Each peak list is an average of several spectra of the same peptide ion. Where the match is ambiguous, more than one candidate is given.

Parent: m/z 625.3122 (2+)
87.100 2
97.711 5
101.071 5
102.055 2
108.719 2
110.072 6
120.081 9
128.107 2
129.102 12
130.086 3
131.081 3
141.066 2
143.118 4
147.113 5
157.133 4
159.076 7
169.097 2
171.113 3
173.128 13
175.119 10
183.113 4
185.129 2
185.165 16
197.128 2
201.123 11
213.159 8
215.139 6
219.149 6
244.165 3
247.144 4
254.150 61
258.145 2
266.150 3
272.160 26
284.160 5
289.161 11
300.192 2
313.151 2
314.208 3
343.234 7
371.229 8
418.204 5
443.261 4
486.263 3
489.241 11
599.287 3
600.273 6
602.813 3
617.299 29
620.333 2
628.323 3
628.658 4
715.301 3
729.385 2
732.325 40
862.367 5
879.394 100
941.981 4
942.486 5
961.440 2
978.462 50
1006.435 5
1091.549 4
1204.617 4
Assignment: ASIVFDQAENR
Assignment confidence: near certain
PTMs: none | Chemical formula: C53H84N16O19 | Explained intensity: 80% | Bond coverage: 9 of 10 | Order taken from the database: A1-S2
Fragment assignments:
| m/z | ion |
|---|---|
| 101.071 | imm(Q) |
| 102.055 | imm(E) |
| 120.081 | imm(F) |
| 131.081 | a2 |
| 141.066 | b2-H2O |
| 159.076 | b2 |
| 173.128 | int. SI-CO |
| 175.119 | y1 |
| 183.113 | int. SI-H2O |
| 185.165 | int. IV-CO |
| 201.123 | int. SI |
| 213.159 | int. IV |
| 219.149 | int. VF-CO |
| 244.165 | a3 |
| 247.144 | int. VF |
| 254.150 | b3-H2O |
| 272.160 | b3 |
| 289.161 | y2 |
| 300.192 | int. SIV |
| 343.234 | a4 |
| 371.229 | b4 |
| 418.204 | y3 |
| 489.241 | y4 |
| 599.287 | y5-H2O |
| 600.273 | y5-NH3 |
| 617.299 | y5 |
| 715.301 | y6-NH3 |
| 732.325 | y6 |
| 862.367 | y7-NH3 |
| 879.394 | y7 |
| 978.462 | y8 |
| 1091.549 | y9 |

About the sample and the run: In terms of species, the sample is from Escherichia coli. Fragmentation was carried out by HCD.